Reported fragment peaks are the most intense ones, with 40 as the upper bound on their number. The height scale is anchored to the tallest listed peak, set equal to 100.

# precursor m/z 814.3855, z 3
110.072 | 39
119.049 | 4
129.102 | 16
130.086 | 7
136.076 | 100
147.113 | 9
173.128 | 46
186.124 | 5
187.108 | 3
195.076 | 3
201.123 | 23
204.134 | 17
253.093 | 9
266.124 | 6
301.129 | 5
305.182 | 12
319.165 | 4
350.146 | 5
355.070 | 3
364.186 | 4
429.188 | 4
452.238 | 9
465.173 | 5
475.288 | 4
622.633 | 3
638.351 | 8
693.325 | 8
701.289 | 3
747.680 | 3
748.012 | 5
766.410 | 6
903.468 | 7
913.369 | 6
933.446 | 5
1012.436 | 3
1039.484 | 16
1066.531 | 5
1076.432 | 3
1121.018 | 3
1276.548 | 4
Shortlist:
#1 SLYPDHDGYLDVYHQYGLTGK - near certain, 99%
Calculated mass: 2440.1335 Da
Mass error: +0.5 ppm
Share of listed intensity explained: 94%
Bonds covered: 13 of 20
Protein match: Guanine deaminase (guaD, P76641)
Organism: Escherichia coli
Stretches of unproven order: S1-L2, P4-D5, H6-D11
Interpreted peaks: 110.072 (imm. H); 129.102 (y1-18); 130.086 (y1-17); 136.076 (imm. Y); 147.113 (y1); 173.128 (a2); 186.124 (y2-18); 187.108 (y2-17); 201.123 (b2); 204.134 (y2); 253.093 (int(DH)); 266.124 (int(HQ)); 301.129 (int(YH)); 305.182 (y3); 350.146 (int(PDH)); 364.186 (b3); 429.188 (int(YHQ)); 452.238 (y8^2+); 465.173 (int(PDHD)); 475.288 (y5); 638.351 (y6); 693.325 (y18^3+); 747.680 (y19^3+); 748.012 (y19^3+ iso1); 766.410 (y7); 903.468 (y8); 933.446 (y16^2+); 1012.436 (b17^2+); 1039.484 (y18^2+); 1066.531 (y9); 1121.018 (y19^2+); 1276.548 (b11)

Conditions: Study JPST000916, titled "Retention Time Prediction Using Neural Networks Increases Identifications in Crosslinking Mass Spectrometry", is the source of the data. Species of origin: Escherichia coli. Conditions of this sample: strain: K-12 BW25113; material: cell lysate (soluble high molecular weight proteome); treatment: crosslinked with disuccinimidyl suberate; extract: SEC fractions pooled, SCX and hSAX fractionation; fraction: SCX 18, hSAX 10. Peptides were produced with trypsin as the protease. Instrument = Q Exactive.